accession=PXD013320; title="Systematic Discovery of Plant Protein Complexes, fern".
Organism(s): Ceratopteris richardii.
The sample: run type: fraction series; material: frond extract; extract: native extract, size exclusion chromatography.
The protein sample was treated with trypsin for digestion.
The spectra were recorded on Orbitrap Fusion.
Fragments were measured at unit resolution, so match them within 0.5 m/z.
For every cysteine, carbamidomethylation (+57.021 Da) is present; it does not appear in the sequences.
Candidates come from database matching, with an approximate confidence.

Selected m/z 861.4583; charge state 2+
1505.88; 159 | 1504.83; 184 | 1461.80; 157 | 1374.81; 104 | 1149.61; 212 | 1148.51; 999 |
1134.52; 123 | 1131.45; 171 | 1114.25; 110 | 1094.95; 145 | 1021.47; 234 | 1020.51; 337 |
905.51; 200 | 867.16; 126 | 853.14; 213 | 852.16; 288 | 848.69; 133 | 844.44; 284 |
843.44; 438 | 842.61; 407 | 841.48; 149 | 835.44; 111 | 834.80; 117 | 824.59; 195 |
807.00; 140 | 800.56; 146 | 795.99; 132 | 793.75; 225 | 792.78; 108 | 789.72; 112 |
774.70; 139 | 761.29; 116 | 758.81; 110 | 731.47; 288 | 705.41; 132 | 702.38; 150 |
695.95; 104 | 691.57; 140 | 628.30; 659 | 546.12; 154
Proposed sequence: FISLLQDNYPELAAK, probability 99%
Chemical formula: C80H124N18O24
Peak assignments:
628.30  y6
905.51  y8
1020.51  y9
1148.51  y10
1374.81  y12
1461.80  y13
731.47  y13 2+
702.38  b6
1504.83  b13
800.56  b7-NH3
1021.47  y9 isotope
1149.61  y10 isotope
1505.88  b13 isotope